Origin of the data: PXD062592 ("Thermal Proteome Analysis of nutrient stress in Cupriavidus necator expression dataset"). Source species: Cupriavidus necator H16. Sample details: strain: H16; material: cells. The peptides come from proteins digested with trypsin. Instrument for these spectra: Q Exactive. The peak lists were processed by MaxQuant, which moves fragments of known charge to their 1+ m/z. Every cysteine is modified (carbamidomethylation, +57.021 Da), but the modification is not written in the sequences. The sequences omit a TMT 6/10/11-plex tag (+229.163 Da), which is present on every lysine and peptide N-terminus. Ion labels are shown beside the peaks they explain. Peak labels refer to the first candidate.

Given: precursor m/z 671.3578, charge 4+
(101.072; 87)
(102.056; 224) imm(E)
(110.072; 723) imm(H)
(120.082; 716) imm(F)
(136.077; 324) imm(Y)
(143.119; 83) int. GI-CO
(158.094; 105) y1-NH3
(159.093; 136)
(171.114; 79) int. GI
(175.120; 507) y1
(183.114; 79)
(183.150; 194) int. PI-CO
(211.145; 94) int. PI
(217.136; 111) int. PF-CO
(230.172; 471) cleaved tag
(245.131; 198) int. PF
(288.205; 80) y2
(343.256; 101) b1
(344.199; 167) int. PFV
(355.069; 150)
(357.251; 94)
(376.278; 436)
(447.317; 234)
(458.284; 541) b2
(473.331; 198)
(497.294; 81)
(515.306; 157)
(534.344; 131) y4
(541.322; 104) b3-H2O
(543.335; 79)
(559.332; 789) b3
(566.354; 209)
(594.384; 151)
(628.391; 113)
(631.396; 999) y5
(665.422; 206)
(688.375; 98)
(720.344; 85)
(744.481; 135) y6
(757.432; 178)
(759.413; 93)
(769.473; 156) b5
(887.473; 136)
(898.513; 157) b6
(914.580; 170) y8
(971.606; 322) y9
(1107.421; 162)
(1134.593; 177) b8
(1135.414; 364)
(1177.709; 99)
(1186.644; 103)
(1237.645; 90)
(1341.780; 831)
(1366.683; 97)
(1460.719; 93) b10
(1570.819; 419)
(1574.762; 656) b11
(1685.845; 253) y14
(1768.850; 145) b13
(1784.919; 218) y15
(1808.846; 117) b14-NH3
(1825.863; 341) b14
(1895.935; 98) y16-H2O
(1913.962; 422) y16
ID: IDTPIEVDYYNHGGILPFVLR, carrying a sodium ion in place of a proton (+21.982 Da) at an undetermined site, probable, 90%
Taxon: Cupriavidus necator; Neutral mass: 2681.402 Da